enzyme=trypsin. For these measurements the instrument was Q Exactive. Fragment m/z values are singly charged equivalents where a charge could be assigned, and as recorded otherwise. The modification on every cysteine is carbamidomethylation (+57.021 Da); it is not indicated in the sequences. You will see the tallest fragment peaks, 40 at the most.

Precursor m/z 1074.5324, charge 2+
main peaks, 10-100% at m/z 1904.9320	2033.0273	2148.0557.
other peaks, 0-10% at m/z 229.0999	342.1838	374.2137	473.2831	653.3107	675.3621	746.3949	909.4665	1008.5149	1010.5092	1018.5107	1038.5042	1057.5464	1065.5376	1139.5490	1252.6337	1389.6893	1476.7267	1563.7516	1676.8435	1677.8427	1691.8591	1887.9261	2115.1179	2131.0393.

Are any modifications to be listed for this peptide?
The answer is no.

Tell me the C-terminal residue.
Arginine (R).

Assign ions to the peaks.
374.2137 → y4
473.2831 → y5 +V
675.3621 → y7 +AM
746.3949 → y8 +A
909.4665 → y9 +Y
1038.5042 → y10 +E
1139.5490 → y11 +T
1252.6337 → y12 +L
1389.6893 → y13 +H
1476.7267 → y14 +S
1563.7516 → y15 +S
1676.8435 → y16 +L
1904.9320 → y18 +PM
2033.0273 → y19 +K
1887.9261 → y18-NH3
1008.5149 → y19-NH3^2
1065.5376 → parent-H2O^2
2148.0557 → parent
229.0999 → int(PM)
342.1838 → int(PML)
653.3107 → int(PMLSSH)
1677.8427 → y16 M+1

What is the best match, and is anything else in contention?
DKPMLSSHLTEYAAMVAAGR (confident, 99%)

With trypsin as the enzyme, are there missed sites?
Count: 0.